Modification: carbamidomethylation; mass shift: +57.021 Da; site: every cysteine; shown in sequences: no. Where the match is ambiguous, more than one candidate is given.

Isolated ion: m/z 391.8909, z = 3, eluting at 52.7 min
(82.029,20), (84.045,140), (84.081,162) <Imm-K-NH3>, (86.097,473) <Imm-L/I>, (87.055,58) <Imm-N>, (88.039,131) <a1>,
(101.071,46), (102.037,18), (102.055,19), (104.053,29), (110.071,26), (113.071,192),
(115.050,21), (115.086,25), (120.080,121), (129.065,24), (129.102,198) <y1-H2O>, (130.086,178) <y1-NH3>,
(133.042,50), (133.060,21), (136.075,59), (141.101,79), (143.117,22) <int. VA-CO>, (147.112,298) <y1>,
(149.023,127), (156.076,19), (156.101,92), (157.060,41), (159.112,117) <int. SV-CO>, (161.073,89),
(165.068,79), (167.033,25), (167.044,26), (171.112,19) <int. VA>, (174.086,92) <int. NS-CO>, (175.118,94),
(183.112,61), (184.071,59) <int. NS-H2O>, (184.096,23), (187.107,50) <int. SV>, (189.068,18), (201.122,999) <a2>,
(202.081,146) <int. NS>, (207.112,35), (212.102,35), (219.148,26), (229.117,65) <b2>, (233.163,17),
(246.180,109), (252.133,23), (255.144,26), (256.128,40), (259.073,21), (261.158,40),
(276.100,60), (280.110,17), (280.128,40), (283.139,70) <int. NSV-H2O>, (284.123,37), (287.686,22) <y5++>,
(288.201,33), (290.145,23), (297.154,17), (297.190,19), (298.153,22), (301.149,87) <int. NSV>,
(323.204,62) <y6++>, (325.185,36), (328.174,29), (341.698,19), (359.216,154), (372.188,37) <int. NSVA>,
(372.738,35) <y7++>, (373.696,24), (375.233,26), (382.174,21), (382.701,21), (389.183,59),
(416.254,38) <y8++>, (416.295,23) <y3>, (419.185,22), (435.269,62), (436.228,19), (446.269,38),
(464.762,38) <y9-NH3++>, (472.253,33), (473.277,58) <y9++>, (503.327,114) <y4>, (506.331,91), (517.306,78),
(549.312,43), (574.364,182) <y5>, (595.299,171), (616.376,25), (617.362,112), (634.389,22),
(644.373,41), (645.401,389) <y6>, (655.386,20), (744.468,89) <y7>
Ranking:
1) DINSVAASLRK: very strong
PTMs: none; Error: -0.4 ppm; Explained intensity: 56%; Bonds covered: 8 of 10; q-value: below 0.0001

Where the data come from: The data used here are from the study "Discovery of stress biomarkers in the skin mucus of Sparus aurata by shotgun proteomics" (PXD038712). Sampled organism(s): Sparus aurata. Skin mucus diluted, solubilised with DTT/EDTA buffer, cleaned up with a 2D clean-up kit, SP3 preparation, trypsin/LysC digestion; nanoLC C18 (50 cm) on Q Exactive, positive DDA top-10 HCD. Conditions of this sample: material: skin mucus; treatment: hypoxia. Cleaved with trypsin. These spectra were measured on Q Exactive.